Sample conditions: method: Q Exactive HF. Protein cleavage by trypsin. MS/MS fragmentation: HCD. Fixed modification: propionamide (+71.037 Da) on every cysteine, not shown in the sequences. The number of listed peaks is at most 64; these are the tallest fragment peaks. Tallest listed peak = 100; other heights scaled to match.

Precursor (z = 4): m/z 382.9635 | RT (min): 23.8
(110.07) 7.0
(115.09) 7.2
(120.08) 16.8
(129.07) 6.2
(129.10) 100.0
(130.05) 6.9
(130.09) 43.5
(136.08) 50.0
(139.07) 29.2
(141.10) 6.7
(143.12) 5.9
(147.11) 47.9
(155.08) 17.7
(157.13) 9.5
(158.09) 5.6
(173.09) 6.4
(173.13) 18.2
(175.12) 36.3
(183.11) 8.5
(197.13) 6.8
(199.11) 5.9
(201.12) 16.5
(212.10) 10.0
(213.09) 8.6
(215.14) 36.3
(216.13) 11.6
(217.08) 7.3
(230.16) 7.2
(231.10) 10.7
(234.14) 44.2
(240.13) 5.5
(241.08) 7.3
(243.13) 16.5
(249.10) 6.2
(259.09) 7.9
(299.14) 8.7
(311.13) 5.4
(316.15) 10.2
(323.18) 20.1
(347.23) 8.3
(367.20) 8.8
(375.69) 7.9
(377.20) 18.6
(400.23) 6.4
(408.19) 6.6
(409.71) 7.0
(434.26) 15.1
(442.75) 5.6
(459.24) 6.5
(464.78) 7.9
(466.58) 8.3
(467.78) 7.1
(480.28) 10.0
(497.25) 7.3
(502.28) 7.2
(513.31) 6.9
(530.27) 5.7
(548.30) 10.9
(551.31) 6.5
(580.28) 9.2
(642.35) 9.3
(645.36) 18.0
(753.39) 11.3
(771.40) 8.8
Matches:
  IEELKRDPNSISK | high
Elemental formula: C65H113N19O23
Calculated mass: 1527.8257 Da
Precursor mass error: -0.5 ppm
Backbone bonds with an ion: 7 of 12
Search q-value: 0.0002
Source protein: STI1 domain-containing protein (PANT1444_LOCUS3404, A0A7S0E4X2)
Location: 159-171
Observed mass: 1527.825 Da
Stretches of unproven order: I1-E2, E3-D7
What each peak is:
- y1-H2O, 129.10
- y1-NH3, 130.09
- y1, 147.11
- a2, 215.14
- y2-H2O, 216.13
- y2, 234.14
- b2, 243.13
- PNS internal, 299.14
- y6 2+, 323.18
- y3, 347.23
- y4, 434.26
- b7 2+, 442.75
- LKRD internal, 513.31
- y5, 548.30
- y6, 645.36